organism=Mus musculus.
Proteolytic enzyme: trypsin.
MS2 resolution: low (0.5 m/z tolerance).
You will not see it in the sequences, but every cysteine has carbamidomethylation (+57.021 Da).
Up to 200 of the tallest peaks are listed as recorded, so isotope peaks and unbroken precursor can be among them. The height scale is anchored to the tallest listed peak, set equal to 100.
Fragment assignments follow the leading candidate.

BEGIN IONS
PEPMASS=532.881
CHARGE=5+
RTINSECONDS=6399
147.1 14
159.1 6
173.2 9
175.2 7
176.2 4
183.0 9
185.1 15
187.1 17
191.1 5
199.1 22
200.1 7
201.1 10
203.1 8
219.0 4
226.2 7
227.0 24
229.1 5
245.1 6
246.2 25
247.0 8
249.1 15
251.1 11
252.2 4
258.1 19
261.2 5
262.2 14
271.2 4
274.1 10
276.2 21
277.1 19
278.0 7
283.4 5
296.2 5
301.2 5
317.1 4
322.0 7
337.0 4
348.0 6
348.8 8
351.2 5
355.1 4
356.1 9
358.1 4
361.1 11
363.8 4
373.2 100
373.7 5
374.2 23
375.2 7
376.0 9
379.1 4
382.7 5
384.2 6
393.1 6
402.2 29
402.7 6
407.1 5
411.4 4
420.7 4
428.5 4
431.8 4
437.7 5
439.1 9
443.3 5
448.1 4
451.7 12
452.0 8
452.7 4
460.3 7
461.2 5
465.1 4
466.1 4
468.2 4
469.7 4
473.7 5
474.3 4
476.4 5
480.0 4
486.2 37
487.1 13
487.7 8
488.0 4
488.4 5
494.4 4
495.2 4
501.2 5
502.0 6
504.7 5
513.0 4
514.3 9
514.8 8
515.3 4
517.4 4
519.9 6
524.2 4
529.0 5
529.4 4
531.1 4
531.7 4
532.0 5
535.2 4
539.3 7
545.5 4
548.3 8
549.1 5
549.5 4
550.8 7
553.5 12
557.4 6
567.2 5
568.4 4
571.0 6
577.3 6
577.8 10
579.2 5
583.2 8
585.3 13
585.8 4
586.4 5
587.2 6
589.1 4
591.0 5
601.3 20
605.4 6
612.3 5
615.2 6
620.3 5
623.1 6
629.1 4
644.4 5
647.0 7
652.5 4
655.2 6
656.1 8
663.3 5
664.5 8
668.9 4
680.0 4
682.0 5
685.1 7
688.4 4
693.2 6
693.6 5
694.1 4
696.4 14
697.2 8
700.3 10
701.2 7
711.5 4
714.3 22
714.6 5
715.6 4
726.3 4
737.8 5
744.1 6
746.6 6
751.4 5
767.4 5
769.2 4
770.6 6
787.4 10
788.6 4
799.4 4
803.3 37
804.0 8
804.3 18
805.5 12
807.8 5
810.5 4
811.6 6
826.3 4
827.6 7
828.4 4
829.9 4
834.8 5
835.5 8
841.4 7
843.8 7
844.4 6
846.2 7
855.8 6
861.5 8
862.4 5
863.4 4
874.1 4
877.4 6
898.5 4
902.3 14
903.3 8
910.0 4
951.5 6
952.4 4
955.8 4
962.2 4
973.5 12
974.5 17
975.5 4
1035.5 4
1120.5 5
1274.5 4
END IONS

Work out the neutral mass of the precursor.
Neutral mass = 5 × (m/z − 1.00728) = 2659.369 Da.

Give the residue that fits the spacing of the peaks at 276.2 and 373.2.
The residue mass of proline (P) is 97.1, which matches the gap of 97.0.

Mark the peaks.
147.1  y1
187.1  y3²⁺
258.1  y2-H2O
274.1  b2
276.2  y2
356.1  y3-NH3
373.2  y3
402.2  b3
451.7  b9²⁺
486.2  y4
487.7  b10²⁺ or y8²⁺
514.3  y13³⁺
585.3  y5
696.4  y6-H2O or y19³⁺
714.3  y6
803.3  b8
861.5  y7
862.4  y7+i
902.3  b9
903.3  b9+i
973.5  b10
974.5  y8
975.5  y8+i
1120.5  b11

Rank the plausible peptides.
1. CLKDGGGDVAFVKHTTIFEVLPEK (confidence 99%)

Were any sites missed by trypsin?
Missed cleavage count: 2; located after K3 and K13.

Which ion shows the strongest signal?
Ion y3 is the peak at m/z 373.2: the last 3 residues (PEK), charge 1+.